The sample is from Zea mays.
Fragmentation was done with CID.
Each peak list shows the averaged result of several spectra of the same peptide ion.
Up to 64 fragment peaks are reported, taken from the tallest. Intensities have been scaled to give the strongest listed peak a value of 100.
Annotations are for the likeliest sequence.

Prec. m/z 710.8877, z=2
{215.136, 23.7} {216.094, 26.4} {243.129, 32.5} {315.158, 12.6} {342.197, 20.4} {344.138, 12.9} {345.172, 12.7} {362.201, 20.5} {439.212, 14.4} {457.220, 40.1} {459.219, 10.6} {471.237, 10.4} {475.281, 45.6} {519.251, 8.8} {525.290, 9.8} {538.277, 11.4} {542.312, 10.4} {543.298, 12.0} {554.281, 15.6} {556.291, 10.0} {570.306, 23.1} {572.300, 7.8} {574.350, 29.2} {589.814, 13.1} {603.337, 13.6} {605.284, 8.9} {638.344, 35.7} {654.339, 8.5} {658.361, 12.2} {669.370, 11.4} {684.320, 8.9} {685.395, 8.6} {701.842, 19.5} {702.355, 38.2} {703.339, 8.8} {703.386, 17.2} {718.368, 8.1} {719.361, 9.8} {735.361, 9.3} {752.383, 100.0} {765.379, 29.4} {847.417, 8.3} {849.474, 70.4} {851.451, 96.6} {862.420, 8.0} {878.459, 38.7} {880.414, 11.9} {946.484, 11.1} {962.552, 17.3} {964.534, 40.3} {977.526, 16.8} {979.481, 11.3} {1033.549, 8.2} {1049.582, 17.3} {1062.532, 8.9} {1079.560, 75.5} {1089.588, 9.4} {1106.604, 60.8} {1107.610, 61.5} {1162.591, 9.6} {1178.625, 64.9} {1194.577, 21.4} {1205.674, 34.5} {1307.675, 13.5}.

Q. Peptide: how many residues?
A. 12 residues in total.

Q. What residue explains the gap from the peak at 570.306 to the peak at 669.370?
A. A residue mass of 99.068, that of valine (V), matches the observed gap of 99.064.

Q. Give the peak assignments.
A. {"362.201": "y3", "475.281": "y4", "638.344": "y5", "752.383": "y6", "851.451": "y7", "964.534": "y8", "1079.560": "y9", "1178.625": "y10", "589.814": "y10^2", "1307.675": "y11", "654.339": "y11^2", "243.129": "b2", "342.197": "b3", "457.220": "b4", "570.306": "b5", "669.370": "b6", "946.484": "b8", "345.172": "y3-NH3", "735.361": "y6-NH3", "1062.532": "y9-NH3", "439.212": "b4-H2O", "215.136": "a2", "542.312": "a5", "702.355": "precursor-NH3^2", "216.094": "int(QS)", "344.138": "int(EVD)", "519.251": "int(NYLQ)"}

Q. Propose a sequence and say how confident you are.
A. IEVDLVNYLQSK
P(correct): 0.99

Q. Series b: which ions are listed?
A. b2, b3, b4, b5, b6 and b8.

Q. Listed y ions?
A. y3, y4, y5, y6, y7, y8, y9, y10 and y11.